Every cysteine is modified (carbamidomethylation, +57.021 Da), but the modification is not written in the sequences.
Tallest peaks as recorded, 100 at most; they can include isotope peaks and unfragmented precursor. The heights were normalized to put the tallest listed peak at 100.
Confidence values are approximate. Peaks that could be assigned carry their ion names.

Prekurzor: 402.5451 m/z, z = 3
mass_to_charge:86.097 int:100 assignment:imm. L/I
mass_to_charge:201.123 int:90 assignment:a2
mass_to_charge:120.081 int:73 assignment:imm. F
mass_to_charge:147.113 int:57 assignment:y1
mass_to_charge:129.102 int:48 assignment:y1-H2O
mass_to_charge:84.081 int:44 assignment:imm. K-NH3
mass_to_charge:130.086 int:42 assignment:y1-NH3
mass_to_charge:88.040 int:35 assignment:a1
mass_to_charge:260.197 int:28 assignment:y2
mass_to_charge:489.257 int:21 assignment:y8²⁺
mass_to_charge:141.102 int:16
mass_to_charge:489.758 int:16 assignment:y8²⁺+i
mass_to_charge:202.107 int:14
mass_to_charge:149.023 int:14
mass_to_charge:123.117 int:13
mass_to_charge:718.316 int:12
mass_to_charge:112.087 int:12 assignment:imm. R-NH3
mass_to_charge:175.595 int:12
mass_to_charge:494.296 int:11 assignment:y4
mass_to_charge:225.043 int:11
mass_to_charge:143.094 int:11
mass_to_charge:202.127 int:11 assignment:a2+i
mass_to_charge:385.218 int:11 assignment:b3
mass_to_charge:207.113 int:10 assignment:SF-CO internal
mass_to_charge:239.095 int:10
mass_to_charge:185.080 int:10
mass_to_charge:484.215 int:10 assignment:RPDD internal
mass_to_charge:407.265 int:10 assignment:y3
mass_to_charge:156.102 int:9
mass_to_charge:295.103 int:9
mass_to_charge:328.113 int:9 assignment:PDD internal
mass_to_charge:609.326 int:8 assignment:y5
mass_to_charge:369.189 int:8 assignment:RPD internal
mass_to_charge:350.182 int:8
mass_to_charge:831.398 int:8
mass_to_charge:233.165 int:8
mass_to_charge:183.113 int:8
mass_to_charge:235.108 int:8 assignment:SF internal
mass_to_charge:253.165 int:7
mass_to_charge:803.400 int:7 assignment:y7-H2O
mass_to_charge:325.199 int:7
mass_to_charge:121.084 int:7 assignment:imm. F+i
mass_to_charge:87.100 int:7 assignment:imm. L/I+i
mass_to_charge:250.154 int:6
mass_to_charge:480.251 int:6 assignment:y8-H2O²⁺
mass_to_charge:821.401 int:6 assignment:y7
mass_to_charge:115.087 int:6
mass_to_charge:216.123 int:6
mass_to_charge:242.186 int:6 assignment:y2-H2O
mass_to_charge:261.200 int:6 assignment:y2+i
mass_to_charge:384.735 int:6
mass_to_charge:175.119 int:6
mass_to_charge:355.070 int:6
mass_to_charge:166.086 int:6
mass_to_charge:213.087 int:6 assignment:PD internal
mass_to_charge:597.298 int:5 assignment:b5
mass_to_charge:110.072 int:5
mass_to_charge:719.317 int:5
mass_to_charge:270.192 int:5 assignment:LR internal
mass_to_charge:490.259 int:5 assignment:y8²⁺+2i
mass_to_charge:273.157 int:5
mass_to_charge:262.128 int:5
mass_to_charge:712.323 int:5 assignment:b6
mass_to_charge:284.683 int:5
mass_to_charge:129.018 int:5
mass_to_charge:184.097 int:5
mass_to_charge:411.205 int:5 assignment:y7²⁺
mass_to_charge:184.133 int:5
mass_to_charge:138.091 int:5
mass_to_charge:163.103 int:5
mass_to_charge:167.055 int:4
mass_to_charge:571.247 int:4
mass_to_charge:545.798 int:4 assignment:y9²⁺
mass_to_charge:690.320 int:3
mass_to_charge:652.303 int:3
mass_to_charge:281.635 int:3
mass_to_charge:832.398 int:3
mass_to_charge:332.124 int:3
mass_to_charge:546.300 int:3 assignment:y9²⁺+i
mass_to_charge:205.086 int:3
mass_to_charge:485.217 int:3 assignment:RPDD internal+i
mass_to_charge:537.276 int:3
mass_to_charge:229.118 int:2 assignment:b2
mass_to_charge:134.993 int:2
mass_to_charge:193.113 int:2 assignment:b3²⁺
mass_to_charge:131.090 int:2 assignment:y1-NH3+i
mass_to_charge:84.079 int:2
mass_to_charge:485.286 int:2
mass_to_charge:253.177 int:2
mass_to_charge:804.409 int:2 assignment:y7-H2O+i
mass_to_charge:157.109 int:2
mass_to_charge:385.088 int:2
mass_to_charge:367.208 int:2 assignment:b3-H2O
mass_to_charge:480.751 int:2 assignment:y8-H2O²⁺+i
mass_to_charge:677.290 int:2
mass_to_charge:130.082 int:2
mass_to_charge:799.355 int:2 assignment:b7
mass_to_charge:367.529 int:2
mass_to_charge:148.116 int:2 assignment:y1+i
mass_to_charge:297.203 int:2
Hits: {"DLRPDDSFLK": "confident, 99%"}
Modifications: none
Molecular formula: C53H84N14O18
Theoretical neutral mass: 1204.6088 Da
Intensity explained: 70%
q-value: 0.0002
Protein match: HPr kinase/phosphorylase (hprK, C7G5E5)
Precursor neutral mass: 1204.613 Da

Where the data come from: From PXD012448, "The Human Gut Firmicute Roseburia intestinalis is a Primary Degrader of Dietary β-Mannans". Origin (species): Roseburia intestinalis L1-82. Experimental condition: strain: L1-82; genome: PRJNA30005; medium: YCFA with 0.5% acetylated galactoglucomannan; time: mid-exponential phase. The peptides come from proteins digested with trypsin. Acquired on Q Exactive with HCD.